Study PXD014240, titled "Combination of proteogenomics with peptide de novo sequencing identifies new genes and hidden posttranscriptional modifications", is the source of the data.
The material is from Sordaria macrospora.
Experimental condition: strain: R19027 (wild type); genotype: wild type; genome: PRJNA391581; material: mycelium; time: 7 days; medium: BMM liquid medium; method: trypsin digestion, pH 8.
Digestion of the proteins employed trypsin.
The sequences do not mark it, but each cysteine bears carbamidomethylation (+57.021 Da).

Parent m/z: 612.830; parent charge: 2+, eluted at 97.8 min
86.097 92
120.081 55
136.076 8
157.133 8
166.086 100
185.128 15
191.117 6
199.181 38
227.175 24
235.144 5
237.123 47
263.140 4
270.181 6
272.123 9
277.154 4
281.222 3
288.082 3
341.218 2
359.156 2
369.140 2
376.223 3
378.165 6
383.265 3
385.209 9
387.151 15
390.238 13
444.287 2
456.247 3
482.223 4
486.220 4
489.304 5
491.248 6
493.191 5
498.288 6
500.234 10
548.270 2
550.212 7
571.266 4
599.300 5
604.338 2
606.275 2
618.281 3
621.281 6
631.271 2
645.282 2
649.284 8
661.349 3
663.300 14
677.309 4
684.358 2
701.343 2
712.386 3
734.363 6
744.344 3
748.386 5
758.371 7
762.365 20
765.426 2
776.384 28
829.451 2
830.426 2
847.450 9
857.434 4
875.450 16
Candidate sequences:
* IIYVDDGVLAF: 99%
Mods: none
Matched intensity: 79%
Backbone bonds with an ion: 8 of 10
Protein's organism: Sordaria macrospora
Cleavage: one end was not made by the enzyme
Residues the ladder does not order: D6-G7
Annotated peaks:
  166.086 y1
  86.097 imm(L/I)
  120.081 imm(F)
  237.123 y2
  199.181 a2
  776.384 b7
  227.175 b2
  875.450 b8
  387.151 int(VDDG)
  185.128 int(LA)
  390.238 b3
  272.123 int(DGV)
  847.450 a8
  385.209 int(DGVL)
  157.133 int(LA-CO)
  136.076 imm(Y)
  758.371 b7-H2O
  491.248 int(IYVD)
  270.181 int(GVL)
  378.165 int(YVD)
  493.191 int(YVDD)
  235.144 int(YV-CO)
  748.386 a7
  489.304 b4
  277.154 int(IY)
  857.434 b8-H2O
  263.140 int(YV)
  288.082 int(DDG)
  376.223 int(IYV)
  604.338 b5
  341.218 int(GVLA)
  701.343 b6-H2O